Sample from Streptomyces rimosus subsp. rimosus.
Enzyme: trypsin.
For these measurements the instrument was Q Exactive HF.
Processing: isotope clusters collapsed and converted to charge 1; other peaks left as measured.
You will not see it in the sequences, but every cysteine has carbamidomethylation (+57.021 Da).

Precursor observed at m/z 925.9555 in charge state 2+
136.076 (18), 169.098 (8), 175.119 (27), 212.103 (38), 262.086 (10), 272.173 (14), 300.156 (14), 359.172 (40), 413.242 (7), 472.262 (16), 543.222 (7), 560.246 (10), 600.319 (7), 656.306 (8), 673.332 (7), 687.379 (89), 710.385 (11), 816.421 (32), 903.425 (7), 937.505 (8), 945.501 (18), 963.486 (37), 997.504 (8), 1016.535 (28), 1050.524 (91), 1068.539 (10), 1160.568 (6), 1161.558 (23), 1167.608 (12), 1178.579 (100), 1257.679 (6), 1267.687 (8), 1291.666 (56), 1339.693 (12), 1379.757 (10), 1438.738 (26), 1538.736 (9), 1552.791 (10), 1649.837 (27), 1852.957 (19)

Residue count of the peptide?
Number of residues: 16.

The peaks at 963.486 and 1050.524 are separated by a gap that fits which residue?
The residue mass of serine (S) is 87.032, which matches the gap of 87.038.

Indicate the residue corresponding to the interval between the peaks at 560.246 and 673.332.
Spacing 113.086 -> leucine or isoleucine (L/I), residue mass 113.084.

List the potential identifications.
1) NSPNFLQSFEPSSIQR - near certain

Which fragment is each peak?
175.12,y1
687.38,y6
816.42,y7
963.49,y8
1050.52,y9
1178.58,y10
1291.67,y11
1438.74,y12
1552.79,y13
1649.84,y14
560.25,b5
673.33,b6
1160.57,y10-18
1161.56,y10-17
543.22,b5-17
656.31,b6-17
212.10,internal PN
359.17,internal PNF
600.32,internal PNFLQ

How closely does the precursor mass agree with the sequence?
Calculated m/z: 925.9552; error: +0.3 ppm.

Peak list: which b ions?
b5 and b6.